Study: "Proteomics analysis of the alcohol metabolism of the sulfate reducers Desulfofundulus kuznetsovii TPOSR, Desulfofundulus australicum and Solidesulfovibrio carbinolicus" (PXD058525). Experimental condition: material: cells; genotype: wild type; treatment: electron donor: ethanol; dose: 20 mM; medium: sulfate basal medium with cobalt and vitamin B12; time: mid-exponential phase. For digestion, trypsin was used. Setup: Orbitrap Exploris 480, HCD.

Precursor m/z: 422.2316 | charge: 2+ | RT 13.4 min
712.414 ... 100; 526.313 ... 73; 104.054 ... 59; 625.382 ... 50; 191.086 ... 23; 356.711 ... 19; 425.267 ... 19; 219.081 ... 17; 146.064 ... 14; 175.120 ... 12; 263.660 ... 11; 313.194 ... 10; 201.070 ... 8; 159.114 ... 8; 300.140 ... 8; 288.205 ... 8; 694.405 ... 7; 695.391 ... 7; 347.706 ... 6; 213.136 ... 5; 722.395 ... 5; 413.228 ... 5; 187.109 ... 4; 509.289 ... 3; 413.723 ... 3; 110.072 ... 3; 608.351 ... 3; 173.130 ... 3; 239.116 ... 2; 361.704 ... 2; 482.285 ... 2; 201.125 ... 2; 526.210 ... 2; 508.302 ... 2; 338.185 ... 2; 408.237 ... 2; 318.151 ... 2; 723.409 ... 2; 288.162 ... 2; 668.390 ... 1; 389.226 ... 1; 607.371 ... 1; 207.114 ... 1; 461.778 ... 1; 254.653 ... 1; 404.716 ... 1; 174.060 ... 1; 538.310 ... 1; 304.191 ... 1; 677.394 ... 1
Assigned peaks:
- 175.120: y1
- 288.205: y2
- 425.267: y3
- 526.313: y4
- 263.660: y4++
- 625.382: y5
- 313.194: y5++
- 712.414: y6
- 356.711: y6++
- 219.081: b2
- 318.151: b3
- 408.237: y3-NH3
- 508.302: y4-H2O
- 509.289: y4-NH3
- 254.653: y4-H2O++
- 607.371: y5-H2O
- 608.351: y5-NH3
- 304.191: y5-H2O++
- 694.405: y6-H2O
- 695.391: y6-NH3
- 347.706: y6-H2O++
- 201.070: b2-H2O
- 300.140: b3-H2O
- 191.086: a2
- 413.228: precursor-H2O++
- 159.114: int. SV-CO
- 173.130: int. VT-CO
- 187.109: int. SV
- 201.125: int. VT
- 239.116: int. TH
- 338.185: int. VTH
- 104.054: immonium M
- 110.072: immonium H
Sequences that fit: {"MSVTHIR": "almost certain"}
Chemical formula: C35H62N12O10S; Calculated monoisotopic mass: 842.4433 Da; Neutral mass: 842.449 Da; Specificity: one end was not made by the enzyme